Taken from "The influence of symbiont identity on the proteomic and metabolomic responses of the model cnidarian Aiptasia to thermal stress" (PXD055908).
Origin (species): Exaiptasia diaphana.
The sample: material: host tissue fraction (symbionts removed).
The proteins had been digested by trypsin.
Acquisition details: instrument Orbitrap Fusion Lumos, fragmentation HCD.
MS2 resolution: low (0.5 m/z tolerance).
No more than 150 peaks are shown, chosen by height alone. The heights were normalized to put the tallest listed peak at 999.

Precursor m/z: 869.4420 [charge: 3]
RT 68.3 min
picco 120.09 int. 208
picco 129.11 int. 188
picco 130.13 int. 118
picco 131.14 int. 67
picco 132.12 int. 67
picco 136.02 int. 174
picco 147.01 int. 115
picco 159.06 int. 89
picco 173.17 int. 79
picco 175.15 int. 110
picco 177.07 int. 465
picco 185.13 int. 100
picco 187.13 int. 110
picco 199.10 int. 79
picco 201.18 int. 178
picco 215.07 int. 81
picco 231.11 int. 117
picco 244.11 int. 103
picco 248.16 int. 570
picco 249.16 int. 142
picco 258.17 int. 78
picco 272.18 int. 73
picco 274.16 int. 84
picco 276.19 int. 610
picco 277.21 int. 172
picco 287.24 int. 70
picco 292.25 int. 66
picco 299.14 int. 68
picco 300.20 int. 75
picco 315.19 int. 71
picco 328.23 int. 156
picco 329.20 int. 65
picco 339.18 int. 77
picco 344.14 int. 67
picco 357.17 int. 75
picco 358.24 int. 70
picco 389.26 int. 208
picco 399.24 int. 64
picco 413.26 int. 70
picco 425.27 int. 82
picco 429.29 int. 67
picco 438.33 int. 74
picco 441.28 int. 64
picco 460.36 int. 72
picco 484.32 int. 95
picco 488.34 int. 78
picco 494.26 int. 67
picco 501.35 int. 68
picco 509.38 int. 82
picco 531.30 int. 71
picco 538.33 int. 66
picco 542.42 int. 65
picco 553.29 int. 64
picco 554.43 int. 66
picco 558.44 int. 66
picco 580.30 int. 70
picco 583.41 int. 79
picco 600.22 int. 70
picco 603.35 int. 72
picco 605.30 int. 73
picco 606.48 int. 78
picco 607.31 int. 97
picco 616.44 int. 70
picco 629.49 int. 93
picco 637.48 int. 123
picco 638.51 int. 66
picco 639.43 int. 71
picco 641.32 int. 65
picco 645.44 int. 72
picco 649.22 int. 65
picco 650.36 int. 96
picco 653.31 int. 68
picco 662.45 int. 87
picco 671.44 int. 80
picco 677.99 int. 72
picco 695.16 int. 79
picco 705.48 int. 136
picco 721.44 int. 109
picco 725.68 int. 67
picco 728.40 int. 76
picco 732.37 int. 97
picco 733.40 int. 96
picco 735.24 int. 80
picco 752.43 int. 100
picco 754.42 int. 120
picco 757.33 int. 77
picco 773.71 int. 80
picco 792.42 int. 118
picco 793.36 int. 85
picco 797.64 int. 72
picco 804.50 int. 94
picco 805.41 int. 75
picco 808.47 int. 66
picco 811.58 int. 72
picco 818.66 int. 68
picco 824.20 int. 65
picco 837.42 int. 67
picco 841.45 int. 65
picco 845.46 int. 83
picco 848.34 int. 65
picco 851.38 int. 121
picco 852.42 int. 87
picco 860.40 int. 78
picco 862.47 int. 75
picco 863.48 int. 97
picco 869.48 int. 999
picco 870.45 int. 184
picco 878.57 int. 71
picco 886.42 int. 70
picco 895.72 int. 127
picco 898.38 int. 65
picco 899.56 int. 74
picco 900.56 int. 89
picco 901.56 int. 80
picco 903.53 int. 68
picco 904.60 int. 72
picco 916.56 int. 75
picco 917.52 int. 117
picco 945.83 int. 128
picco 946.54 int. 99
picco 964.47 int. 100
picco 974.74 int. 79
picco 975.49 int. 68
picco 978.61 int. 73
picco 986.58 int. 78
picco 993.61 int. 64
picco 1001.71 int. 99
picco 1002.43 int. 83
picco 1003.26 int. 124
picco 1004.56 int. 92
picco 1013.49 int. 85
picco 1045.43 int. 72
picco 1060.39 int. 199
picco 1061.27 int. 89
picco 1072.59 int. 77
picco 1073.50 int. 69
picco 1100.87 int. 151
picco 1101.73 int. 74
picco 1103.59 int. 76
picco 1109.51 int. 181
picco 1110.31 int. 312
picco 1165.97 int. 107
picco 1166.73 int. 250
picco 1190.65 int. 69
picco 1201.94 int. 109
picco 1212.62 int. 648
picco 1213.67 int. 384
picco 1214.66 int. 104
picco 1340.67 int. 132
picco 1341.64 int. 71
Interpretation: [+57.0215]-FAIVDITTANYKPESFDVIYSR (prob. 85%); none of these (prob. 15%)
Mods: carbamidomethylation on the N-terminus
Chemical formula: C120H180N28O37
Error: -0.9 ppm
Bonds covered: 14 of 21
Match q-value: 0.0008
Source protein: phosphoethanolamine N-methyltransferase (A0A913X7V0)
Species: Exaiptasia diaphana
Precursor neutral mass: 2605.304 Da
Order taken from the database: F1-A2, I6-T7, T8-N10, P13-E14, F16-D17, Y20-S21
Annotated peaks:
y10 1212.62
b2 276.19
a2 248.16
a1 177.07
y10 13C 1213.67
b3 389.26
Imm-F 120.09
y18(2+) 1060.39
Imm-Y 136.02
y11 1340.67
y15(2+) 895.72
y5 637.48
y1 175.15
y6 or y12(2+) 752.43
y3 425.27
y8 986.58
b4 488.34
b10 1103.59
y7 899.56
b5 603.35
y11 13C 1341.64
y4 538.33
y5 13C 638.51